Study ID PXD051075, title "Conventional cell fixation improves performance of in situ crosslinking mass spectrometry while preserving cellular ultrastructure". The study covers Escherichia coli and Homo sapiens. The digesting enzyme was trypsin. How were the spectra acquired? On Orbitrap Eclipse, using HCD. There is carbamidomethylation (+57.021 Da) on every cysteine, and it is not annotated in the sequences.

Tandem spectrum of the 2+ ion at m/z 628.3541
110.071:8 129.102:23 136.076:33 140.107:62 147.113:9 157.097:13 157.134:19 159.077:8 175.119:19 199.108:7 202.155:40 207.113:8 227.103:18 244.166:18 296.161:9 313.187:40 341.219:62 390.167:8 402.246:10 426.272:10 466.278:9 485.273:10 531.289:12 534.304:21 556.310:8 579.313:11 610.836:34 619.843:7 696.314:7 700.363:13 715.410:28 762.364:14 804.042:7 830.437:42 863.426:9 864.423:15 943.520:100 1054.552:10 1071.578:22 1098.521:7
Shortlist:
  K[Propionyl]QLDK[Propionyl]EQVR [fairly confident, 90%]
Mass error: +0.4 ppm; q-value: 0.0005; Protein's organism: Homo sapiens; Residues the ladder does not order: Q7-V8
Peak assignments: 157.13 -> a1; 175.12 -> y1; 296.16 -> b2-NH3; 313.19 -> b2; 402.25 -> y3; 426.27 -> b3; 531.29 -> y4; 619.84 -> precursor-NH3^2; 715.41 -> y5; 830.44 -> y6; 943.52 -> y7; 1054.55 -> y8-NH3; 1071.58 -> y8